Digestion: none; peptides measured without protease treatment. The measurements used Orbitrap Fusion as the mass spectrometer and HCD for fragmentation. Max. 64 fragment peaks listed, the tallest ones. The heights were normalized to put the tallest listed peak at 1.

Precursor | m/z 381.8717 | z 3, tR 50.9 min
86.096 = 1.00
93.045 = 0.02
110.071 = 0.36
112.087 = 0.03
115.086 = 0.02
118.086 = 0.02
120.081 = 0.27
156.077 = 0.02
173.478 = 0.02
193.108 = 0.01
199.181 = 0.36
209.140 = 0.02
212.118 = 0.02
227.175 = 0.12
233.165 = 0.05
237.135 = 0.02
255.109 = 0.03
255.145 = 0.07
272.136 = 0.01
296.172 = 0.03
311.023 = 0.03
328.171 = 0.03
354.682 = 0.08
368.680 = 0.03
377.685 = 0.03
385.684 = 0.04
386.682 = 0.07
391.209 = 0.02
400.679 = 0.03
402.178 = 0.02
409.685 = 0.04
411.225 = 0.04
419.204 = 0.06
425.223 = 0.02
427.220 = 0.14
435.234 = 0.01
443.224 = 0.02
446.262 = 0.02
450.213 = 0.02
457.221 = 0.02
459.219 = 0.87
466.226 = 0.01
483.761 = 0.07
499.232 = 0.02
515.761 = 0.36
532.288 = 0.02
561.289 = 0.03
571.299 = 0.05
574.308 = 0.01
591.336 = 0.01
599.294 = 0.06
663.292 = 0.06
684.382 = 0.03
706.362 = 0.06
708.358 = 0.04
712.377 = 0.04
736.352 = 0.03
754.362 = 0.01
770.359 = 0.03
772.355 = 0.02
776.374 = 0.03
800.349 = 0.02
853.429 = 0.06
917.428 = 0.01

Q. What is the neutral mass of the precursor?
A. A neutral mass of 1142.593 Da follows from (m/z − 1.00728) × 3.

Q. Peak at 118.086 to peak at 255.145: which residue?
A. The two peaks differ by 137.059; this matches histidine (H), residue mass 137.059.

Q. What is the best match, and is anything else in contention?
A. LLFDRPM[Oxidation]HV
P(correct): 99%

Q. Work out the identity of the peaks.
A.
* 86.096 = immonium L/I
* 459.219 = y7++
* 110.071 = immonium H
* 515.761 = y8++
* 199.181 = a2
* 120.081 = immonium F
* 427.220 = y7-CH4SO++
* 227.175 = b2
* 255.145 = y2
* 483.761 = y8-CH4SO++
* 419.204 = int(FDR)
* 706.362 = y6-CH4SO
* 853.429 = y7-CH4SO
* 385.684 = y6++
* 328.171 = y5++
* 770.359 = y6
* 296.172 = y5-CH4SO++
* 112.087 = immonium R-NH3
* 118.086 = y1
* 237.135 = y2-H2O
* 499.232 = y4
* 450.213 = y7-H2O++
* 532.288 = int(LFDR)
* 402.178 = y3
* 917.428 = y7
* 591.336 = y5-CH4SO
* 435.234 = y4-CH4SO
* 272.136 = int(DR)